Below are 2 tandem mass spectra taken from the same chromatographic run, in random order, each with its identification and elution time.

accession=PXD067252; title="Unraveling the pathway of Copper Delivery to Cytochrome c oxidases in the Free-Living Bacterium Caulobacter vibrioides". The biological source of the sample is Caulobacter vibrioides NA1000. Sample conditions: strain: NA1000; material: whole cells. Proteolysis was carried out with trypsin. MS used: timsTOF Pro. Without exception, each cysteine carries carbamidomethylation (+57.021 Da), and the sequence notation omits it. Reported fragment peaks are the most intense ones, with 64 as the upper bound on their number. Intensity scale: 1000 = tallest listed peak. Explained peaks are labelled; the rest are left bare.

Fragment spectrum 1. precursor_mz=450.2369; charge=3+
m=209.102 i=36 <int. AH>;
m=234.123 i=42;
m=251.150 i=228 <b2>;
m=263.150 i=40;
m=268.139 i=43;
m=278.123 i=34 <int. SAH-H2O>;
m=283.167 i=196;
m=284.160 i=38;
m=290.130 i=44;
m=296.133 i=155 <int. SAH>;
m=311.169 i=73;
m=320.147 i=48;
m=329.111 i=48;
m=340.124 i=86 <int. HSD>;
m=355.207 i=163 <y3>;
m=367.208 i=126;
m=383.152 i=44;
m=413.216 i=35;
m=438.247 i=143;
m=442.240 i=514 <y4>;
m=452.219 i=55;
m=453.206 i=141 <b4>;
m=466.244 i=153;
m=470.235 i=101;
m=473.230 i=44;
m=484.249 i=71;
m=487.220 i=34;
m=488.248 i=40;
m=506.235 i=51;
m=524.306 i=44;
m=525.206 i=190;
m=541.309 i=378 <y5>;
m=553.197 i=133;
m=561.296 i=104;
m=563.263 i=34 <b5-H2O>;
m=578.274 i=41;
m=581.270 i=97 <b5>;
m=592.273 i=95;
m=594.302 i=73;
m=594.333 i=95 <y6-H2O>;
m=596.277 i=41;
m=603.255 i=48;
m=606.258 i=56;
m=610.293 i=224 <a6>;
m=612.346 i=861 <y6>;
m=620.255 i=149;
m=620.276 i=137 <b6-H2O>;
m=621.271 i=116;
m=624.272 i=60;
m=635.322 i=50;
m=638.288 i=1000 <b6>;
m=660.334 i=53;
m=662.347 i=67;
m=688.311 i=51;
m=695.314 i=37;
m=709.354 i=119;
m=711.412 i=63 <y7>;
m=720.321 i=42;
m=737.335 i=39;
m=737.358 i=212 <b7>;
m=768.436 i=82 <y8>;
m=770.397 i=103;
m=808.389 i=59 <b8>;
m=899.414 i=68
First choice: LHSDQGVAVSAHK [0.99]
Eluted at 14.3 min

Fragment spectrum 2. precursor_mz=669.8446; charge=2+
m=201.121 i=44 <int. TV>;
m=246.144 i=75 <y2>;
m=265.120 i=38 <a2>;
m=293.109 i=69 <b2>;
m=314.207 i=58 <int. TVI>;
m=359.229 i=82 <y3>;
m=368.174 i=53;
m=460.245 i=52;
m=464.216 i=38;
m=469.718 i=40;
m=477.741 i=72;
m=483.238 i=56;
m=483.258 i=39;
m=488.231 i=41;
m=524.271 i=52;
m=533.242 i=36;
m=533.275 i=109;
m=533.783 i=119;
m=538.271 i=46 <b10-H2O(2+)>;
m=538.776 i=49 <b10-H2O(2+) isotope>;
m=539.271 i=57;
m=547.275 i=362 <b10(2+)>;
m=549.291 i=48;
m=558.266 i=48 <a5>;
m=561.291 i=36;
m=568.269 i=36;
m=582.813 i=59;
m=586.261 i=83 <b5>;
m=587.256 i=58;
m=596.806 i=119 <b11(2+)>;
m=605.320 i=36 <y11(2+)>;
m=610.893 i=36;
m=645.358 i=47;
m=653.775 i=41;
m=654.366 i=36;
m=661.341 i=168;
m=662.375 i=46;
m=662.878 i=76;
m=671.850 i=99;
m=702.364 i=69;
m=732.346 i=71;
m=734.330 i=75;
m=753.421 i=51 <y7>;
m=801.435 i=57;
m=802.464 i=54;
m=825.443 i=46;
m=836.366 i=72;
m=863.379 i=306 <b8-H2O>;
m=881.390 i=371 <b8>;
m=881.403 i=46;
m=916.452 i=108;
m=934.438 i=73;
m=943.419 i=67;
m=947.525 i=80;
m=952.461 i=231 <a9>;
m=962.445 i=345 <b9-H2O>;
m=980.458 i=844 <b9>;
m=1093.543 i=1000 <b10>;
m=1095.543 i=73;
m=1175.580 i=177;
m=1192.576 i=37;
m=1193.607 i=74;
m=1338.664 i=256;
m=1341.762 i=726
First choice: EYVGHGHTVIVQ [0.99]
Eluted at 22.0 min